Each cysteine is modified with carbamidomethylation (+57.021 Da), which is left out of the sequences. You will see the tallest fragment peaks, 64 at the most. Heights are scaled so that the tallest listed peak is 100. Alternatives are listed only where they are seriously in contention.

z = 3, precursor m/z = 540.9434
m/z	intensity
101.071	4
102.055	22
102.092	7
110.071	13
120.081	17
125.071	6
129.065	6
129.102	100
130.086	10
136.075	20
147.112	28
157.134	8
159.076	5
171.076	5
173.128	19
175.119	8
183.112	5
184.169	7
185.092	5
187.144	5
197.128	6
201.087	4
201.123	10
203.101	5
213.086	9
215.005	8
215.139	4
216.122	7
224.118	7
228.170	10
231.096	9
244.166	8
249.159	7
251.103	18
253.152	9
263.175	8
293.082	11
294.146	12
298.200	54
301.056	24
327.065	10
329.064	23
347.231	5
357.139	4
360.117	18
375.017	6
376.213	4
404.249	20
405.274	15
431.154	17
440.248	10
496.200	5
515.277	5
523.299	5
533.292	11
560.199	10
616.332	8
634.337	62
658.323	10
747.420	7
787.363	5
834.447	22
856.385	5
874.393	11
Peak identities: 147.112: y1 +K, 347.231: y3 +SL, 404.249: y4 +G, 533.292: y5 +E, 634.337: y6 +T, 747.420: y7 +I, 834.447: y8 +S, 228.170: b2 +KV, 440.248: b4 +PD, 294.146: b5 2+ +M[Oxidation], 658.323: b6 +A, 787.363: b7 +E, 874.393: b8 +S, 129.102: y1-H2O, 130.086: y1-NH3, 515.277: y5-H2O, 616.332: y6-H2O, 856.385: b8-H2O, 560.199: internal PDM[Oxidation]AE, 102.055: imm E
Suggested sequence: KVPDM[Oxidation]AESITEGSLK (almost certain, 99%)
Elemental formula: C68H117N17O26S | Monoisotopic mass: 1619.8076 Da | Matched intensity: 45% | Cleavages seen: 11 of 14 | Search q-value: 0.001 | From protein: dihydrolipoyllysine-residue succinyltransferase (DASC09_058470, A0AAV5QUA5) | Protein positions: 70-84 | Observed mass: 1619.808 Da | Peptide ends: one end was not made by the enzyme | Order not shown by the fragments: K1-V2, P3-D4, S13-L14

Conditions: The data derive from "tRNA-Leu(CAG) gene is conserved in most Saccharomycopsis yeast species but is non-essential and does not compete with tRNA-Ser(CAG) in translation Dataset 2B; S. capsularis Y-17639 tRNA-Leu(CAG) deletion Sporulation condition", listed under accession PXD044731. organism=Saccharomycopsis capsularis. Conditions of this sample: strain: NRRL Y-17639; genotype: tRNA-Leu(CAG) deletion; material: cells; treatment: sporulation condition; medium: YM agar; time: 24 days at 25 °C. The digest was prepared with trypsin. Recorded on Q Exactive. Processing: isotope clusters collapsed and converted to charge 1; other peaks left as measured.